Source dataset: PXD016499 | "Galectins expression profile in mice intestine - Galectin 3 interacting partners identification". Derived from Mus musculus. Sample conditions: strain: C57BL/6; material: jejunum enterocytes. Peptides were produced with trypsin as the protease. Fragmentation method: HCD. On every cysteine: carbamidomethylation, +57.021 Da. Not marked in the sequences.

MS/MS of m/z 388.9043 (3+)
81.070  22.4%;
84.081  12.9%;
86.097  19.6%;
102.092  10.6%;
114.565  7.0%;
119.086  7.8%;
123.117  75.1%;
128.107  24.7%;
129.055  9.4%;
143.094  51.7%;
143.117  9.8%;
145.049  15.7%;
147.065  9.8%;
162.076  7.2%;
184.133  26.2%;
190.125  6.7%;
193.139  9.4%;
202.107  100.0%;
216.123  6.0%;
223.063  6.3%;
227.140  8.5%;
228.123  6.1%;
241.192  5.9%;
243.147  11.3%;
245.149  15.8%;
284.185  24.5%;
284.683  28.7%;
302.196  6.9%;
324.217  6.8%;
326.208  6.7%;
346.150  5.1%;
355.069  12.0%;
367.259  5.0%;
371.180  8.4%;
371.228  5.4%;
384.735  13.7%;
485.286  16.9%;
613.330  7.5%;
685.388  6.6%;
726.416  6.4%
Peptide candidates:
1. (+42.01)-ILGLLDTHLK [0.40]
Measured neutral mass: 1163.691 Da
Assignments:
ion	m/z
a1	128.107
immonium L/I	86.097
immonium K-NH3	84.081
y5	613.330
b3	326.208
y6	726.416
a2	241.192